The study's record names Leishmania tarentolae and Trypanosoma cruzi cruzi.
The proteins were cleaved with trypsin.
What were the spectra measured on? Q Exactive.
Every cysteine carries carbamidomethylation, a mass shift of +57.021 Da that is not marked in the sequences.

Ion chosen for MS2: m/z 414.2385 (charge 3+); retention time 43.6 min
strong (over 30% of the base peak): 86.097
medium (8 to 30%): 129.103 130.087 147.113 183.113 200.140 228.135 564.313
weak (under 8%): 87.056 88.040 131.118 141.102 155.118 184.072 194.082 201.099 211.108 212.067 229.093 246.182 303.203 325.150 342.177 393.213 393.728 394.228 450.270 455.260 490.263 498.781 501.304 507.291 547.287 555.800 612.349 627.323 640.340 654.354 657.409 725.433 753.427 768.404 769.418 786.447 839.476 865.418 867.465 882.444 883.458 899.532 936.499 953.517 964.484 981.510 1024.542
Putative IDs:
1) LNNLERPTGVK 0.99
Mods: none | Molecular formula: C53H93N17O17 | Calculated mass: 1239.6935 Da | Intensity explained: 79% | Bonds covered: 9 of 10 | Measured neutral mass: 1239.694 Da | Order not fixed by the main ion series: P7-T8
Explained peaks: 86.097 Imm-L/I, 87.056 Imm-N, 129.103 y1-H2O, 130.087 y1-NH3, 147.113 y1, 200.140 a2, 201.099 NN-CO internal, 211.108 b2-NH3, 228.135 b2, 229.093 NN internal, 246.182 y2, 303.203 y3, 325.150 b3-NH3, 342.177 b3, 393.728 y7++, 450.270 y8++, 455.260 b4, 498.781 y9-NH3++, 501.304 y5, 507.291 y9++, 555.800 y10-NH3++, 564.313 y10++, 657.409 y6, 769.418 y7-NH3, 786.447 y7, 899.532 y8